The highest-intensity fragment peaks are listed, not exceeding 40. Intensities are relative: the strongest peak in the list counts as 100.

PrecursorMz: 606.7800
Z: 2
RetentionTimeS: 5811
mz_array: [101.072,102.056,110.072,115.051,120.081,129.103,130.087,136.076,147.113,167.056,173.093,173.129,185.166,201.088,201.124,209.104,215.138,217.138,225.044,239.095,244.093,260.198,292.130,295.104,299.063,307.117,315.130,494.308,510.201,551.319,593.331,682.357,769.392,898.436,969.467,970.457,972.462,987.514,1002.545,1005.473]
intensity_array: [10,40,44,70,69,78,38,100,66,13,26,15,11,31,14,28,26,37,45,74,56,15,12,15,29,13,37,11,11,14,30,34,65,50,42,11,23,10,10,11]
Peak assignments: 147.113 -> y1+, 260.198 -> y2+, 551.319 -> y4+, 682.357 -> y5+, 769.392 -> y6+, 898.436 -> y7+, 969.467 -> y8+, 115.051 -> b1+, 244.093 -> b2+, 315.130 -> b3+, 129.103 -> y1-H2O+, 130.087 -> y1-NH3+, 173.093 -> EA-CO internal, 201.088 -> EA internal, 292.130 -> YQ internal, 510.201 -> SMYQ internal, 101.072 -> imm Q, 102.056 -> imm E, 136.076 -> imm Y
Peptide: [Carbamyl]-AEAESMYQIK
Reliability: 90%
Elemental formula: C51H81N13O19S; Error: -3.1 ppm; Explained intensity: 60%; Organism: Homo sapiens; Order not fixed by the main ion series: Y7-Q8

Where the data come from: Organism: Homo sapiens. Sample details: strain: MCF7; material: cell line. Peptides were generated by digestion with trypsin. Which fragmentation method? HCD.